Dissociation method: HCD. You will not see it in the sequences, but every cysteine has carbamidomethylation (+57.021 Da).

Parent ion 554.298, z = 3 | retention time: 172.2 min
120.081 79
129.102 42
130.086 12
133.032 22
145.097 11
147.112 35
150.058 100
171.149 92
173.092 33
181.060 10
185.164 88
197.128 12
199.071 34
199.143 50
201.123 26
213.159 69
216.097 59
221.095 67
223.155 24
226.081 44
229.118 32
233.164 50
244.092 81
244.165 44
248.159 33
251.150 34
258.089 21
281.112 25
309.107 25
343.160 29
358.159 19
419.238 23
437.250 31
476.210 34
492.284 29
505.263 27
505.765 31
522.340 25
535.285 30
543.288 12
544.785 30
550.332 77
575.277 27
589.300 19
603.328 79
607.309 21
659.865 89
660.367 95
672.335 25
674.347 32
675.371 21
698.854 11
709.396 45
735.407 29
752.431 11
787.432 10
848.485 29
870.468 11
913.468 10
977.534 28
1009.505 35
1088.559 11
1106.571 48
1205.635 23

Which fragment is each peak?
147.11: y1 +K
248.16: y2 +T
492.28: y4 +LM
607.31: y5 +D
735.41: y6 +K
848.49: y7 +I
977.53: y8 +E
1106.57: y9 +E
1205.64: y10 +V
603.33: y10++
659.87: y11++ +I
709.40: y12++ +V
244.09: b2 +NE
343.16: b3 +V
129.10: y1-H2O
130.09: y1-NH3
589.30: y5-H2O
1088.56: y9-H2O
544.79: y9-H2O++
226.08: b2-H2O
698.85: b12-NH3++
216.10: a2
358.16: internal-VEE
660.37: y11++ 13C

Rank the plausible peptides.
NEVIVEEIKDLMTK
Match probability: 99%
Could also be: n/a